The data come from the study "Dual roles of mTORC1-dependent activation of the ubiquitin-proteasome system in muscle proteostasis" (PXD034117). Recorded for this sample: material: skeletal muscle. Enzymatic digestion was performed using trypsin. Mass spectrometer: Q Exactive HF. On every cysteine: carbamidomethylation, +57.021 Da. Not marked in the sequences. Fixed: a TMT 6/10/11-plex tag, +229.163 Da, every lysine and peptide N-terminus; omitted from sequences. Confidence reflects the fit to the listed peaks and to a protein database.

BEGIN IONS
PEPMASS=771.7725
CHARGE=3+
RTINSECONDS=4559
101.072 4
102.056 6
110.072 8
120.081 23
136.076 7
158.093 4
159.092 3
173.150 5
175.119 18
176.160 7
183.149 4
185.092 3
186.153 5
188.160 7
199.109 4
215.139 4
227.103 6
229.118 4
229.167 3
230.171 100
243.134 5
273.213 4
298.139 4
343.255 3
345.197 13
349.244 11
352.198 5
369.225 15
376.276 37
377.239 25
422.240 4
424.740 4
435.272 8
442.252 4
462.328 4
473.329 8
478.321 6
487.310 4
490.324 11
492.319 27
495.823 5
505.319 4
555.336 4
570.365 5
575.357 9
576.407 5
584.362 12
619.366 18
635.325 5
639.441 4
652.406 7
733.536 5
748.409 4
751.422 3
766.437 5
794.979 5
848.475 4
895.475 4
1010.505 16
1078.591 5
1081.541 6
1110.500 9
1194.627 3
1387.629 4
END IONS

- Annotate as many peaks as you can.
  - y1, 376.28
- y2, 733.54
- y4^2, 495.82
- y7^2, 652.41
- b1, 377.24
- b2, 490.32
- b3, 619.37
- b4, 766.44
- b5, 895.48
- b6, 1010.51
- b7, 1081.54
- b8, 1194.63
- y4-17^2, 487.31
- a1, 349.24
- a2, 462.33
- Imm-Q, 101.07
- Imm-E, 102.06
- Imm-F, 120.08
- tag ion, 230.17

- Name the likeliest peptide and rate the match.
  FIEFEDALEQEKK
Confidence: confident, 99%

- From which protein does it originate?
  C-Jun-amino-terminal kinase-interacting protein 3 (Mapk8ip3, Q9ESN9), residues 108 to 120.

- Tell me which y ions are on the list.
  y1, y2, y4 and y7.

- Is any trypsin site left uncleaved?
  1, on the C-terminal side of K12.